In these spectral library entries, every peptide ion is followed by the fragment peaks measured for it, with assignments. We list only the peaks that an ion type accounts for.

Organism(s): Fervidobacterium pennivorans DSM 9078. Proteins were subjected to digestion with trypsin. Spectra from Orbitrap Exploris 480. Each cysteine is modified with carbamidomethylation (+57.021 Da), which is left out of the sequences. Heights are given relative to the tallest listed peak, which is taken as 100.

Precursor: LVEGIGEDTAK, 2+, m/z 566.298
m/z 185.165, y 100, ion a2;
m/z 129.102, y 76, ion y1-H2O;
m/z 147.113, y 67, ion y1;
m/z 919.435, y 54, ion y9;
m/z 130.086, y 54, ion y1-NH3;
m/z 620.289, y 38, ion y6;
m/z 213.159, y 37, ion b2;
m/z 790.393, y 31, ion y8;
m/z 901.425, y 22, ion y9-H2O;
m/z 171.113, y 16, ion internal-GI;
m/z 319.198, y 12, ion y3;
m/z 1018.503, y 9, ion y10;
m/z 434.222, y 9, ion y4;
m/z 187.072, y 8, ion internal-EG;
m/z 733.374, y 8, ion y7;
m/z 201.123, y 7, ion y2-NH3;
m/z 399.222, y 6, ion b4
Probability correct: 99%